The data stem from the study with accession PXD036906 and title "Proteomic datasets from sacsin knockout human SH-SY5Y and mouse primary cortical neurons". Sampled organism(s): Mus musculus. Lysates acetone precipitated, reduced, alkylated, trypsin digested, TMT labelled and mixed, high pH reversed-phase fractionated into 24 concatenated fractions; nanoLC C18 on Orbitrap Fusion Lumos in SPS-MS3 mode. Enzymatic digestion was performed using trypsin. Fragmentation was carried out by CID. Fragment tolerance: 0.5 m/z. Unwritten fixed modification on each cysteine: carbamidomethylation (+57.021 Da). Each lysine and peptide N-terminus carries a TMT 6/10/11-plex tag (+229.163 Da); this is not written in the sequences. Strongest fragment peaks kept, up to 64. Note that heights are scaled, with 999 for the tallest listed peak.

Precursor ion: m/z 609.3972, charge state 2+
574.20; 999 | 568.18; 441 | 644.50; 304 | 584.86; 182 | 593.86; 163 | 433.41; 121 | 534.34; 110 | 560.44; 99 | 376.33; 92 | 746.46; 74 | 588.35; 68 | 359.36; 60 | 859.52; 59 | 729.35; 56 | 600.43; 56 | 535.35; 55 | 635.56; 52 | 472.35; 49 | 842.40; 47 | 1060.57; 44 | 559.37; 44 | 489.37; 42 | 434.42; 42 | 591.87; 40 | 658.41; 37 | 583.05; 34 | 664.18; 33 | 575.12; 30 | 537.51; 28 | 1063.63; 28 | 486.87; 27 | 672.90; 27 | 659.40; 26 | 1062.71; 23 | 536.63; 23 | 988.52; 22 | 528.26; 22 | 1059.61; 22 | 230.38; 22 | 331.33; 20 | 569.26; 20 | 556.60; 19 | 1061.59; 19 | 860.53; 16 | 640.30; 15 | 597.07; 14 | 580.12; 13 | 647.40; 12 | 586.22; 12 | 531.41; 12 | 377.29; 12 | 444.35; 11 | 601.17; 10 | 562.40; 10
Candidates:
  EISVAIK: 99%
Modifications: only the fixed ones
Theoretical neutral mass: 1216.7797 Da
Precursor mass error: +0.1 ppm
Taxon: Mus musculus
Peak labels:
y1: 376.33
y1 13C: 377.29
a2: 444.35
y2: 489.37
b3: 559.37
y3: 560.44
precursor-H2O^2: 600.43
b4: 658.41
y5: 746.46
y6: 859.52
y6 13C: 860.53